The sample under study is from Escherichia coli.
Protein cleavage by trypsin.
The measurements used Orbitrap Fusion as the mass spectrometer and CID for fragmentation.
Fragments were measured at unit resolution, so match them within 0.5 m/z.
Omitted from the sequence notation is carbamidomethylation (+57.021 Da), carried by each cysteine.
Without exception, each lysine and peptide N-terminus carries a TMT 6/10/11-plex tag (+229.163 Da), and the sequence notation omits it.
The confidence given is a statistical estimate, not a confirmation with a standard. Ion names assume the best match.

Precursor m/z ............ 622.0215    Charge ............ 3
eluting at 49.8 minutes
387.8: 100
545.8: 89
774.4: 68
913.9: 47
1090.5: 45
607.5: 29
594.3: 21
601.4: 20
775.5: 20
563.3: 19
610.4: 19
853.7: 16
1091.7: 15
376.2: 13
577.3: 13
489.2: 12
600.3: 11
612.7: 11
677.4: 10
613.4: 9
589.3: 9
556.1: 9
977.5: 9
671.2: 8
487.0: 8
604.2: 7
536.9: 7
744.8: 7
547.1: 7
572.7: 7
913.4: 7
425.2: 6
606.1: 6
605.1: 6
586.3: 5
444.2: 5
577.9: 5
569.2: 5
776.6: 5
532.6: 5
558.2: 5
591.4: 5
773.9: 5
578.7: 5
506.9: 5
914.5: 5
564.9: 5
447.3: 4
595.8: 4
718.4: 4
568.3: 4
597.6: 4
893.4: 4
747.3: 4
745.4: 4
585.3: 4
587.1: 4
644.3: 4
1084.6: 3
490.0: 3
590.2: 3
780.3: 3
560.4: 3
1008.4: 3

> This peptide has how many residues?
Length: 14 residues.

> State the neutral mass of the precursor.
Subtract 1.00728 from the m/z and multiply the result by 3: 1863.043 Da.

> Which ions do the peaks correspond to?
376.2 y1 +K; 677.4 y4 +PGF; 774.4 y5 +P; 387.8 y5^2+; 718.4 b6; 425.2 b7^2+ +M; 977.5 b8 +Q; 489.2 b8^2+; 1090.5 b9 +L; 545.8 b9^2+; 594.3 b10^2+ +P; 744.8 b13^2+ +PGF; 563.3 y3-NH3; 775.5 y5 M+1; 1091.7 b9 M+1

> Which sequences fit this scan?
* ASVSSGMQLPPGFK: 0.99

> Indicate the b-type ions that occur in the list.
b6, b7, b8, b9, b10 and b13.

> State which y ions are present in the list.
y1, y4 and y5.